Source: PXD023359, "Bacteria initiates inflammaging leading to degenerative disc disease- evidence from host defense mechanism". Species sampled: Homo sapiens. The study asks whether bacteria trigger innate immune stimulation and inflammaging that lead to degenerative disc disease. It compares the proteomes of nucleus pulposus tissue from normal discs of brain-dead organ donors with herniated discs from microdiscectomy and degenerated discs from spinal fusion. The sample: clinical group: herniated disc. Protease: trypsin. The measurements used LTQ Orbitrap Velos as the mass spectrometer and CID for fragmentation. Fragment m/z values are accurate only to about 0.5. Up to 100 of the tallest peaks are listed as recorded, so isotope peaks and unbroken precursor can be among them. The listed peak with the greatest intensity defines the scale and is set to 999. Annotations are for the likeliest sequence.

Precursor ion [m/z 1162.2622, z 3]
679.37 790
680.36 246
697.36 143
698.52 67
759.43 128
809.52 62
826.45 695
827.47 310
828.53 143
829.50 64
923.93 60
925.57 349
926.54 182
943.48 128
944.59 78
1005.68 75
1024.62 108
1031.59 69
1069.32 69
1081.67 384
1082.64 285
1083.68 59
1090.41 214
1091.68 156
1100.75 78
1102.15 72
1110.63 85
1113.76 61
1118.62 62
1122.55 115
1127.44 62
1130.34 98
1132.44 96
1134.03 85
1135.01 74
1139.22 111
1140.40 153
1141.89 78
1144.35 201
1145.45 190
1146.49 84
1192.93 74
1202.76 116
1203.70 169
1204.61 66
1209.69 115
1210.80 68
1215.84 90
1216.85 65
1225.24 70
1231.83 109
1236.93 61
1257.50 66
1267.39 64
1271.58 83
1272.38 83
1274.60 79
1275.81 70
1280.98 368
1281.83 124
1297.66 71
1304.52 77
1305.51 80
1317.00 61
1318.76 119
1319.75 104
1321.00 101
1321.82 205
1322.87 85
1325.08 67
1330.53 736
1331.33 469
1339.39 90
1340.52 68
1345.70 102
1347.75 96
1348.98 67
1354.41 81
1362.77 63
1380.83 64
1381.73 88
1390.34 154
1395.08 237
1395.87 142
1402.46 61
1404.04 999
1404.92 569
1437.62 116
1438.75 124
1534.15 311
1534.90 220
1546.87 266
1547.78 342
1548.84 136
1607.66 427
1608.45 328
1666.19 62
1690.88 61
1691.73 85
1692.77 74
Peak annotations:
  679.37 y5
  826.45 y6
  925.57 y7
  1024.62 y8
  1081.67 y9
  1209.69 y10
  1202.76 b21(2+)
  1280.98 b23(2+)
  1330.53 b24(2+)
  1404.04 b25(2+)
  1534.15 b27(2+)
  1607.66 b28(2+)
  809.52 y6-17
  1203.70 b10-18
  827.47 y6 iso1
  926.54 y7 iso1
  1082.64 y9 iso1
  1210.80 y10 iso1
Top candidate: YKC(+57.02)EVIEGLEDD(+14.02)TVVVALDLQGVVFPYFPR
Confidence in the match: 10%
Competing matches: YKC(+57.02)EVIEGLED(+14.02)DTVVVALDLQGVVFPYFPR (10%); YKC(+57.02)EVIEGLEDDTVVVALD(+14.02)LQGVVFPYFPR (10%); YKC(+57.02)EVIEGLE(+14.02)DDTVVVALDLQGVVFPYFPR (5%)
The site of the modification is ambiguous.